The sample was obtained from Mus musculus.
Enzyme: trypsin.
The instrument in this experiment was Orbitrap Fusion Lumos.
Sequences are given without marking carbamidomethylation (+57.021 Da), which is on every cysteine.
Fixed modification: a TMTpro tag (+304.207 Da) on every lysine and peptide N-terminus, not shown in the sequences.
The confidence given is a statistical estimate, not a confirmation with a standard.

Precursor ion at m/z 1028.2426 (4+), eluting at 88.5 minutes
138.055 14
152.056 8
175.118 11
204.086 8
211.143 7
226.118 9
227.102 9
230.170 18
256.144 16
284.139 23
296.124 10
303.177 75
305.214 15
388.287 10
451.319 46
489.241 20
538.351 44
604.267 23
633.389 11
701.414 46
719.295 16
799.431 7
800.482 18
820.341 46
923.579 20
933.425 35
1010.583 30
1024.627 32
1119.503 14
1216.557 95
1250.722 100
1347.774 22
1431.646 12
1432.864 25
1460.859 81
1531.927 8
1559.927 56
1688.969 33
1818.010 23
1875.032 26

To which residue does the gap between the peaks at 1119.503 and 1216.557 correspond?
Difference 97.054, in line with proline (P) (residue mass 97.053).

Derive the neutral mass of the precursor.
The calculation (m/z − 1.00728) × 4 returns 4108.941 Da.

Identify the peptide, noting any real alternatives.
- GKETPEPLVEEGPQS(ph)PEGESQPWLTDDADQR - 95%

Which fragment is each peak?
175.118 [y1] | 211.143 [internal-PL] | 226.118 [internal-PQ] | 227.102 [internal-PE] | 256.144 [internal-PW-CO] | 284.139 [internal-PW] | 303.177 [y2] | 305.214 [whole tag] | 489.241 [y4] | 604.267 [y5] | 719.295 [y6] | 820.341 [y7] | 923.579 [b3] | 933.425 [y8] | 1024.627 [b4] | 1119.503 [y9] | 1216.557 [y10] | 1250.722 [b6] | 1347.774 [b7] | 1431.646 [y12] | 1432.864 [a8] | 1460.859 [b8] | 1531.927 [a9] | 1559.927 [b9] | 1688.969 [b10] | 1818.010 [b11] | 1875.032 [b12]

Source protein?
Capping protein-inhibiting regulator of actin dynamics (Cracd, Q5PR69), residues 479 to 509.

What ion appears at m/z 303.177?
At m/z 303.177 the ion is y2, which denotes the last 2 residues (QR), charge 1+.

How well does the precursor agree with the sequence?
Computed m/z 1028.2423, giving +0.3 ppm error.